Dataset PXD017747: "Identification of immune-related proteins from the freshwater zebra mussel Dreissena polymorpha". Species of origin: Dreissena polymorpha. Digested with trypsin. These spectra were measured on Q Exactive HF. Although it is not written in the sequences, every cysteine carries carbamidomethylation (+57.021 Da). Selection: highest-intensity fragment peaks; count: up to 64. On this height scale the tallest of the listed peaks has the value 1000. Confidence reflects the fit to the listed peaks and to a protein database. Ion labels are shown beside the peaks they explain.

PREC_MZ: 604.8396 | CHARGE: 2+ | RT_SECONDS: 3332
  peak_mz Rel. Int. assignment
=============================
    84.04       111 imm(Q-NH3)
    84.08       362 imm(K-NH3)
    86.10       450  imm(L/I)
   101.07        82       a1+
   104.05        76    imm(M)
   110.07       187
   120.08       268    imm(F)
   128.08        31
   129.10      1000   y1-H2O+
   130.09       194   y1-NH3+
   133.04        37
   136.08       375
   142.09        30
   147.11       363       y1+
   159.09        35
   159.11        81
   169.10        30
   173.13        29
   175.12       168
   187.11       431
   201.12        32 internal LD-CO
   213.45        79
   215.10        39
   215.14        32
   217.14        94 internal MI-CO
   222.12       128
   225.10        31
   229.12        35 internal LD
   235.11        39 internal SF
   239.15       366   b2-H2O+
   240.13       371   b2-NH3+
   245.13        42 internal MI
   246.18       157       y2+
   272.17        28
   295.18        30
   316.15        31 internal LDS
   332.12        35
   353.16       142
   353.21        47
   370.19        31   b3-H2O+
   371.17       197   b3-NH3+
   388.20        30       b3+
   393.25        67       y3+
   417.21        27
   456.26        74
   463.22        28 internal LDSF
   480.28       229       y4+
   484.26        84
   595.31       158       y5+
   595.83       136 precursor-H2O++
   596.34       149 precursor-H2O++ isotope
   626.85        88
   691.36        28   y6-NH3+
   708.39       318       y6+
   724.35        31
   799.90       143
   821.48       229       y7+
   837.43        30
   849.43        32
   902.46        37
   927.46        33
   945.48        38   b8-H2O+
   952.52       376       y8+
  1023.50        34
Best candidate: QKMILDSFVK
Posterior probability: 99%
Mods: none
Elemental formula: C55H93N13O15S
Calculated mass: 1207.6635 Da
Intensity explained: 70%
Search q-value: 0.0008
Measured neutral mass: 1207.665 Da
Residues whose order the peaks leave open: Q1-K2